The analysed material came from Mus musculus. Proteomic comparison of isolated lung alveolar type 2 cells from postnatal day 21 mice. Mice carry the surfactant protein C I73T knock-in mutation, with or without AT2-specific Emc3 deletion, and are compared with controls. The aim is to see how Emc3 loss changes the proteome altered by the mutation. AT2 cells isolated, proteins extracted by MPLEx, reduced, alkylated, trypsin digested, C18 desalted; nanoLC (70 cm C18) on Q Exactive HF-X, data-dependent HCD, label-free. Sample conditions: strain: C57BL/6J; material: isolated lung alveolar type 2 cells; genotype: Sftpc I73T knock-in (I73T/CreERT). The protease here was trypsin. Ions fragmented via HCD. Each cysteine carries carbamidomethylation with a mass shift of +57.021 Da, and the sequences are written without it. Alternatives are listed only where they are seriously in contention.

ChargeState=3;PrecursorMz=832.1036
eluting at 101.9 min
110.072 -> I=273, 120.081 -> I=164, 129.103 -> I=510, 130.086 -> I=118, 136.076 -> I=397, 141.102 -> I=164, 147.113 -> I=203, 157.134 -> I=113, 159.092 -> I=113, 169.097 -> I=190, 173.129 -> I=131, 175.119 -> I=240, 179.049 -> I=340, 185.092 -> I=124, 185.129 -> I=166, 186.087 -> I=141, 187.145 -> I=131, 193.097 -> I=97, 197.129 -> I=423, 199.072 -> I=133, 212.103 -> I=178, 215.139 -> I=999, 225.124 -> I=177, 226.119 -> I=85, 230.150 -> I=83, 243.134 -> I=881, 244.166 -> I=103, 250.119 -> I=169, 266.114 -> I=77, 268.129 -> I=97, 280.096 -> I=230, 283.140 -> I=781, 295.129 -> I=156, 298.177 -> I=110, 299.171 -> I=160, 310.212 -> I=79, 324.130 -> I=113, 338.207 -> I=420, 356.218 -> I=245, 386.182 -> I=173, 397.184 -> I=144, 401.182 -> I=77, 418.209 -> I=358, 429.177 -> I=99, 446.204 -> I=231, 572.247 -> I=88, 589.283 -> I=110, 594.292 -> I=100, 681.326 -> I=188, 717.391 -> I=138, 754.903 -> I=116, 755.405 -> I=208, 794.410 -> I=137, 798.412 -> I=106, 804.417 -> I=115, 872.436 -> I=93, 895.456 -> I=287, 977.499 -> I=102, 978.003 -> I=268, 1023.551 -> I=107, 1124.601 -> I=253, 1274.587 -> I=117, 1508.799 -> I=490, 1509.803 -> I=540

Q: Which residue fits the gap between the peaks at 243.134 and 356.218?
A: The gap amounts to 113.084; the matching residue is leucine or isoleucine (L/I) at residue mass 113.084.

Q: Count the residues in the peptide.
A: Number of residues: 23.

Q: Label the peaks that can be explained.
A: 129.103 -> y1-H2O, 130.086 -> y1-NH3, 136.076 -> imm(Y), 147.113 -> y1, 215.139 -> a2, 225.124 -> b2-H2O, 243.134 -> b2, 283.140 -> internal ANP, 299.171 -> internal LAN, 338.207 -> b3-H2O, 356.218 -> b3, 397.184 -> internal NPAN, 446.204 -> internal PANY, 594.292 -> y5, 681.326 -> y6, 754.903 -> y14++, 755.405 -> y14++ 13C, 794.410 -> y7, 895.456 -> y8, 977.499 -> y18++, 1023.551 -> y9, 1124.601 -> y10, 1508.799 -> y14, 1509.803 -> y14 13C

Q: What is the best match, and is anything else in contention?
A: ELLANPANYPSTVTKTLSCTSVK (almost certain, 99%)

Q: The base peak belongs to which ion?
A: For m/z 215.139, the assignment is a2: the first 2 residues (EL), charge 1+, minus CO.

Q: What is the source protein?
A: Resistin-like alpha (Retnla, Q9EP95), residues 37 to 59; the same sequence is also encoded elsewhere (other genes: 1).